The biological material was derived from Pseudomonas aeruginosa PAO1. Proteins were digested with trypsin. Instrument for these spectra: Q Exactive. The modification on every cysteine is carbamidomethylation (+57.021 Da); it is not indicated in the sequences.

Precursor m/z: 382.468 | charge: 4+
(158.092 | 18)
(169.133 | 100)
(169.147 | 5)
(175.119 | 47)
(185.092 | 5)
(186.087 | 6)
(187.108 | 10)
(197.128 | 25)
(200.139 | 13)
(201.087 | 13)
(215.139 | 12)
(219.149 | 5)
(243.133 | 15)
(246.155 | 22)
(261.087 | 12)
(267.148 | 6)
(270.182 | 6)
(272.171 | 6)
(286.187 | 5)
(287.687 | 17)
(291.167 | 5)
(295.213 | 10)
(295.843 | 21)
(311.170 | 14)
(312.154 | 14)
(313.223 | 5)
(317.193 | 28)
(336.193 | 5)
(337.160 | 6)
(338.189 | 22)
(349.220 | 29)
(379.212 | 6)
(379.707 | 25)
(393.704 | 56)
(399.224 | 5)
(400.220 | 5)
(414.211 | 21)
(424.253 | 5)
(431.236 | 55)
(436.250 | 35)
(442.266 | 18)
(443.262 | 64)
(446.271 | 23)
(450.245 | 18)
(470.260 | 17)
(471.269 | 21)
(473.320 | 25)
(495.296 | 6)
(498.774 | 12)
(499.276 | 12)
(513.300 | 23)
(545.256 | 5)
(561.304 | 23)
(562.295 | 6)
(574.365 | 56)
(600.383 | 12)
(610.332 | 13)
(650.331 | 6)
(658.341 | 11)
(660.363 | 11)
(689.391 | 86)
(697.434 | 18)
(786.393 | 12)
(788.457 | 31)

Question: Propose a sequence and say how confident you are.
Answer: AKLEAEPVDTGLRK
Est. probability: 99%

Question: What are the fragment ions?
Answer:
- b_2, 200.139
- y_2-NH3, 286.187
- y_5++, 287.687
- b_3-H2O, 295.213
- y_8+++, 295.843
- internal PVD, 312.154
- b_3, 313.223
- y_6-H2O++, 336.193
- b_4-H2O, 424.253
- b_4, 442.266
- y_8++, 443.262
- y_4, 473.320
- b_5-H2O, 495.296
- y_9-H2O++, 498.774
- y_9-H2O++ M+1, 499.276
- b_5, 513.300
- y_5, 574.365
- y_6, 689.391
- y_7, 788.457

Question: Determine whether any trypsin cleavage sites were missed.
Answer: Missed sites: 2, after K2 and R13.

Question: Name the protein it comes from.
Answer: Insulin-cleaving metalloproteinase outer membrane protein (icmP, Q9HW32), residues 273 to 286.

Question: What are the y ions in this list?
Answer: y4, y5, y6, y7 and y8.